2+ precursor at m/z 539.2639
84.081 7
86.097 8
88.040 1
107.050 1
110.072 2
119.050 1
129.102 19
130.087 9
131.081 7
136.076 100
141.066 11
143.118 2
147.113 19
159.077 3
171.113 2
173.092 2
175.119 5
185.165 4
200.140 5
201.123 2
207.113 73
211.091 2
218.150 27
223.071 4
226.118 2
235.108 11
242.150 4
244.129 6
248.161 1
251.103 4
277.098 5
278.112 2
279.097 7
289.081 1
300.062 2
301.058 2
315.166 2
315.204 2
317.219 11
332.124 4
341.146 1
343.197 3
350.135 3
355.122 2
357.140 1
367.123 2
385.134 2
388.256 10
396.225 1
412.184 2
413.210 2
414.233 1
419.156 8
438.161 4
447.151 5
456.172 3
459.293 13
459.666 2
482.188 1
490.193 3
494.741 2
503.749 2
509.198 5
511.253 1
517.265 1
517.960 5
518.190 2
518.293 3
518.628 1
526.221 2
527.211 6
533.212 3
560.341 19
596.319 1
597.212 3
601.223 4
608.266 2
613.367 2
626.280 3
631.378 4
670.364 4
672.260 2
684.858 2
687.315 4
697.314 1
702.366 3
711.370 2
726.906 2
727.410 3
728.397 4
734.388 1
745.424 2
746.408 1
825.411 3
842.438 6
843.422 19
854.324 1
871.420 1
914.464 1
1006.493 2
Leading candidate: AYDN(-17.03)ATAAVAK
Posterior probability: 75%
Also possible: anything else, 25%
Measured neutral mass: 1076.513 Da
Peak annotations: 147.11 [y1], 218.15 [y2], 317.22 [y3], 388.26 [y4], 459.29 [y5], 560.34 [y6], 631.38 [y7], 728.40 [y8], 843.42 [y9], 1006.49 [y10], 503.75 [y10++], 235.11 [b2], 350.14 [b3], 447.15 [b4], 518.19 [b5], 129.10 [y1-H2O], 130.09 [y1-NH3], 200.14 [y2-H2O], 201.12 [y2-NH3], 613.37 [y7-H2O], 711.37 [y8-NH3], 825.41 [y9-H2O], 413.21 [y9-H2O++], 494.74 [y10-H2O++], 332.12 [b3-H2O], 601.22 [b6-H2O], 672.26 [b7-H2O], 207.11 [a2], 419.16 [a4], 490.19 [a5], 143.12 [internal AV-CO], 171.11 [internal AV], 173.09 [internal AT], 226.12 [internal ATA-H2O], 242.15 [internal AAV], 244.13 [internal ATA], 251.10 [internal YD-CO], 279.10 [internal YD], 315.17 [internal ATAA], 341.15 [internal N(-17.03)ATA], 343.20 [internal TAAV], 385.13 [internal DN(-17.03)AT], 84.08 [Imm-K-NH3], 88.04 [Imm-D], 136.08 [Imm-Y]

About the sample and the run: The digest was prepared with trypsin. These are HCD spectra acquired on Q Exactive HF-X.